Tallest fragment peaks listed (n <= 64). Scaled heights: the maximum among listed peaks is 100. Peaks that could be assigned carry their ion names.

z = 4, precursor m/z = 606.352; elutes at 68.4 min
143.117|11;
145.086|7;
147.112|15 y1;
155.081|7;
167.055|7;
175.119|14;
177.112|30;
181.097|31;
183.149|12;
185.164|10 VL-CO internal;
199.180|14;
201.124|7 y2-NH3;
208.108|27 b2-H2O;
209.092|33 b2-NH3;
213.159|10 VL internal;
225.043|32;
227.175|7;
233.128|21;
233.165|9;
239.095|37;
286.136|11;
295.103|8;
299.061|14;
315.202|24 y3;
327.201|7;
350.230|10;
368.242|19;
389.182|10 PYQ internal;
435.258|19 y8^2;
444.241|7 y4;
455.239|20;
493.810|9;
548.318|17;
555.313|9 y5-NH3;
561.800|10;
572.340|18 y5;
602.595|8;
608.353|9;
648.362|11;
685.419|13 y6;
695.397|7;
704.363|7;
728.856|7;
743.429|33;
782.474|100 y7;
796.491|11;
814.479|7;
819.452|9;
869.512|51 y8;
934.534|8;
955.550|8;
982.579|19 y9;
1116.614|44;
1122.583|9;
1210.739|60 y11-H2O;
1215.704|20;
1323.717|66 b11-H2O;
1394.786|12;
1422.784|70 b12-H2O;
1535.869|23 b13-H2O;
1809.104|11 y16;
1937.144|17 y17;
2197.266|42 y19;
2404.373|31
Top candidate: QPPYQLR[+14.0157]PSLFVLSPIKEPAK
P(correct): 0.75
Alternatives: none
Measured neutral mass: 2421.379 Da

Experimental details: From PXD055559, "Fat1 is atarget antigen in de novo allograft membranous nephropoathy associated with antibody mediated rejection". Sample species: Homo sapiens. Recorded for this sample: material: kidney allograft glomeruli (laser-microdissected, FFPE). Peptides were generated by digestion with trypsin. MS used: Q Exactive.